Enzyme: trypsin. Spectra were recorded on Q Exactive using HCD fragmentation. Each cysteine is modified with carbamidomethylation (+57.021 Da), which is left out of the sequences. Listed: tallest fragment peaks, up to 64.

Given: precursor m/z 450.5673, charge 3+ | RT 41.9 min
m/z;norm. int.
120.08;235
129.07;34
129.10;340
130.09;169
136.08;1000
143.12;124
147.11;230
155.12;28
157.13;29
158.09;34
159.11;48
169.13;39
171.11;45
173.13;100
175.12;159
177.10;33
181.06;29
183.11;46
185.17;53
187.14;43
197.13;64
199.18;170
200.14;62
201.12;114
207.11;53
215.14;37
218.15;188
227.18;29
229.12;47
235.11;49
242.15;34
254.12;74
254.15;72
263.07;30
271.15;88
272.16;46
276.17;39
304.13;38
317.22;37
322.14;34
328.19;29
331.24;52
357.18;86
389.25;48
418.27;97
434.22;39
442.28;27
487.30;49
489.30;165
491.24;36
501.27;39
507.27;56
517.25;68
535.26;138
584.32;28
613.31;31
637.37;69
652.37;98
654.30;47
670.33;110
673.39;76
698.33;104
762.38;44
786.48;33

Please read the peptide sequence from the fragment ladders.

With m/z 450.5673 and charge 3+, the precursor has a neutral mass of 1348.680 Da.

The y series is read from the C-terminus and starts from water plus a proton (19.018):
y1 147.11: +128.09 = K
y2 218.15: +71.04 = A
y3 331.24: +113.09 = L/I
y4 418.27: +87.03 = S
y5 489.30: +71.03 = A
y6 652.37: +163.07 = Y
Remainder from the last y ion to MH+: 697.32 = residues not identified by this step

b series (read from the N-terminus; start 1.007, a proton):
b2 271.15: +270.14 = perhaps N + R (order unknown)
b3 434.22: +163.07 = Y
b4 535.26: +101.04 = T
b5 698.33: +163.07 = Y

Partial sequence: [270.14]YTYYASLAK. Any L could be I.

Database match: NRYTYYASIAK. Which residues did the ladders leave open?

The gap of 270.14 is NR, calculated 270.144.
Its calculated mass is 1348.678 Da, and the precursor gives 1348.680.

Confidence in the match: near certain
Assignments: 136.08 = immonium Y; 129.10 = y1-H2O; 147.11 = y1; 218.15 = y2; 130.09 = y1-NH3; 489.30 = y5; 535.26 = b4; 201.12 = y2-NH3; 670.33 = a5; 698.33 = b5; 652.37 = y6; 418.27 = y4; 271.15 = b2; 254.12 = b2-NH3; 254.15 = int ASI-H2O; 517.25 = b4-H2O; 200.14 = y2-H2O; 507.27 = a4; 207.11 = int YA-CO; 331.24 = y3; 235.11 = int YA; 272.16 = int ASI; 434.22 = b3; 304.13 = int YAS-H2O; 322.14 = int YAS